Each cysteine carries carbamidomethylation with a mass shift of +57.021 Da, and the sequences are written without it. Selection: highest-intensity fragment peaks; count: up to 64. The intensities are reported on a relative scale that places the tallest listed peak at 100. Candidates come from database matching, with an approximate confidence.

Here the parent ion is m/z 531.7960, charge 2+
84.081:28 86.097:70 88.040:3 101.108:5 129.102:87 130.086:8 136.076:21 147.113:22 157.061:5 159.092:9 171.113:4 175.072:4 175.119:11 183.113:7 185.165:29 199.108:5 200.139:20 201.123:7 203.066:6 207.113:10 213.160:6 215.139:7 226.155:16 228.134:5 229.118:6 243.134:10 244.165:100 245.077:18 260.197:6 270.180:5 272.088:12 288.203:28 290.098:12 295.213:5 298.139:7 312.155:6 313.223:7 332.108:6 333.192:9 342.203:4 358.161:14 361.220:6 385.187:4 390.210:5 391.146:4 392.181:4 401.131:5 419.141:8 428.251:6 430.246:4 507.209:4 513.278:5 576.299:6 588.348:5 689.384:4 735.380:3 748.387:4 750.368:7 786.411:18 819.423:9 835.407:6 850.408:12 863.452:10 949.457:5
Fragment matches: 244.165 [y2], 129.102 [y1-H2O], 86.097 [imm. L/I], 84.081 [imm. K-NH3], 147.113 [y1], 136.076 [imm. Y], 200.139 [b2], 226.155 [y2-H2O], 863.452 [y7], 819.423 [b7], 130.086 [y1-NH3], 313.223 [b3], 750.368 [y6], 183.113 [b2-NH3], 428.251 [b4], 295.213 [b3-H2O], 101.108 [imm. K], 342.203 [int(IDL)], 392.181 [int(DLY)], 507.209 [int(DLYD)], 88.040 [imm. D]
Ranked matches:
- AKIDLYDPK (secure)
PTMs: none
Elemental formula: C49H79N11O15
Explained intensity: 56%
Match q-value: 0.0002
Protein match: Putative TonB protein (PBR_1105, D8E015)
Taxon: Segatella baroniae
Residues the ladder does not order: A1-K2, L5-D7

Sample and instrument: Sample from Segatella baroniae B14. The sample: strain: B14; material: cells; medium: M2-B. Digested with trypsin. For these measurements the instrument was Q Exactive HF and fragmentation was done by HCD.